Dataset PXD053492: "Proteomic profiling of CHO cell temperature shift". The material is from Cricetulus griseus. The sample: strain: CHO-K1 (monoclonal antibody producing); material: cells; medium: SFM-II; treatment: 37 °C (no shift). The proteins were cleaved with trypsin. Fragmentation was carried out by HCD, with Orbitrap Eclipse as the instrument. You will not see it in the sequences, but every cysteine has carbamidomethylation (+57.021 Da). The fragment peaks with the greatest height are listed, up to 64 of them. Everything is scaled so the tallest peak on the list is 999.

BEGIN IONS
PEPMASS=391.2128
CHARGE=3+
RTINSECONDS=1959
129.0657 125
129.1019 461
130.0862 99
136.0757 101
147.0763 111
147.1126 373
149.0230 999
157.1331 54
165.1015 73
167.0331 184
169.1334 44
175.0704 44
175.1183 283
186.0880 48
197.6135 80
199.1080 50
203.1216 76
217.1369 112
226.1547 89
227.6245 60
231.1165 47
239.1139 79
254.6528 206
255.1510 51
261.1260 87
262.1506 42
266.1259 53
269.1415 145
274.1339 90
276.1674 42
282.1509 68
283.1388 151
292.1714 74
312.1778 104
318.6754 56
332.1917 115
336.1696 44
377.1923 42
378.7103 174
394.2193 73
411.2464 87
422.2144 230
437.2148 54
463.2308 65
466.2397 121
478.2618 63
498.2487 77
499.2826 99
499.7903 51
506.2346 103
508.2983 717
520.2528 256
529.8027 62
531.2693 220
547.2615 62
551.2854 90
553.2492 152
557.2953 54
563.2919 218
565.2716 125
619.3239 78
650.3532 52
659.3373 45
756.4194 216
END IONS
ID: PTHTQVPVHR, probability 0.99
Mods: none
Formula: C51H82N18O14
Precursor error: -7.9 ppm
Share of listed intensity explained: 27%
Neutral mass: 1170.617 Da
Identified fragments:
- 175.1183: y1
- 312.1778: y2
- 411.2464: y3
- 508.2983: y4
- 254.6528: y4++
- 199.1080: b2
- 336.1696: b3
- 437.2148: b4
- 565.2716: b5
- 283.1388: b5++
- 394.2193: y3-NH3
- 197.6135: y3-NH3++
- 478.2618: y8-H2O++
- 547.2615: b5-H2O
- 274.1339: b5-H2O++
- 466.2397: internal HTQV